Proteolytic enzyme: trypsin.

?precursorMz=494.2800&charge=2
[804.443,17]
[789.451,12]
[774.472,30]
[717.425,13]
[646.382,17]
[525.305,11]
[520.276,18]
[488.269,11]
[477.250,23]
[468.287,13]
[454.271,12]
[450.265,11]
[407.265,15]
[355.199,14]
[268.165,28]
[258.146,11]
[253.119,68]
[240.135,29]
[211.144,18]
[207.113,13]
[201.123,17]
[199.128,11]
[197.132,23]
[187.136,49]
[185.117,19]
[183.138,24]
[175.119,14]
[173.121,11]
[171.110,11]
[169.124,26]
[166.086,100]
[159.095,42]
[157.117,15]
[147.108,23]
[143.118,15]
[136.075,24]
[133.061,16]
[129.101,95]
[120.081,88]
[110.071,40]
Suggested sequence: EKPLPVASF
Conf.: 99%
Modified residues: none; Precursor error: +1.8 ppm; Backbone bonds with an ion: 5 of 8; Order not shown by the fragments: E1-K2, P5-A7
Ion assignments: 120.081 = imm F | 166.086 = y1 | 240.135 = b2-H2O | 253.119 = y2 | 258.146 = b2 | 268.165 = PVA internal | 355.199 = b3 | 407.265 = PLPV internal | 450.265 = b4-H2O | 468.287 = b4 | 520.276 = y5 | 646.382 = b6-H2O | 717.425 = b7-H2O